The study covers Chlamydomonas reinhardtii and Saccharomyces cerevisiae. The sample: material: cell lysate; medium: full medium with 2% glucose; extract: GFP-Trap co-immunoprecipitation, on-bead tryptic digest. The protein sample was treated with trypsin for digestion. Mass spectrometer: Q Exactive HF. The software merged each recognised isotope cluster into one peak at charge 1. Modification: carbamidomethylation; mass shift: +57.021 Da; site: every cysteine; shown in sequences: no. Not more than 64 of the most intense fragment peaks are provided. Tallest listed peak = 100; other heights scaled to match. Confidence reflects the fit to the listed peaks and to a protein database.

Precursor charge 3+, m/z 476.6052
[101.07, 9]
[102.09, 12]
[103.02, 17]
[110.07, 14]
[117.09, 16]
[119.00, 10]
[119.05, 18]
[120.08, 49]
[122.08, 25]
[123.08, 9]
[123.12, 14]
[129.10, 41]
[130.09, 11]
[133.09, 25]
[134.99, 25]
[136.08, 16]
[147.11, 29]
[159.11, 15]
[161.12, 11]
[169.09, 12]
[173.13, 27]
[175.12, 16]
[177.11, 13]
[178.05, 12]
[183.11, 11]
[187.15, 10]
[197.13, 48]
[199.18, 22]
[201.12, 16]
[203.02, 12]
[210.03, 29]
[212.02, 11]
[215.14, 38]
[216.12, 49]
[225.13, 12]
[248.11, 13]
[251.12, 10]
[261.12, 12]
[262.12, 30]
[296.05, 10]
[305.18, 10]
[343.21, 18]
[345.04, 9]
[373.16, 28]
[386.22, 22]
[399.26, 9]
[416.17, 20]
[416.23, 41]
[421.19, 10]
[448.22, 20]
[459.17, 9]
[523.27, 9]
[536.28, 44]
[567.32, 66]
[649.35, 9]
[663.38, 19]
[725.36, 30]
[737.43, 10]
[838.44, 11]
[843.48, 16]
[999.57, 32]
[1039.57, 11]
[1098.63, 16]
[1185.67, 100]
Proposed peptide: ELSVRPPLGFGQK (0.99)
Modified residues: none; Molecular formula: C65H106N18O18; Monoisotopic mass: 1426.7932 Da; Intensity explained: 36%; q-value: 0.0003; Source protein: tRNA (uracil(54)-C(5))-methyltransferase (TRM2, P33753); Position in protein: 319-331; Measured neutral mass: 1426.794 Da; Residues whose order the peaks leave open: E1-L2, G9-Q12
Ion assignments: y1+ = 147.11; y5+ = 536.28; y6+ = 649.35; y8+ = 843.48; y9+ = 999.57; y10+ = 1098.63; y11+ = 1185.67; y1-H2O+ = 129.10; y1-NH3+ = 130.09; b2-H2O+ = 225.13; b5-H2O+ = 567.32; a2+ = 215.14; int. SVR = 343.21; imm Q = 101.07; imm F = 120.08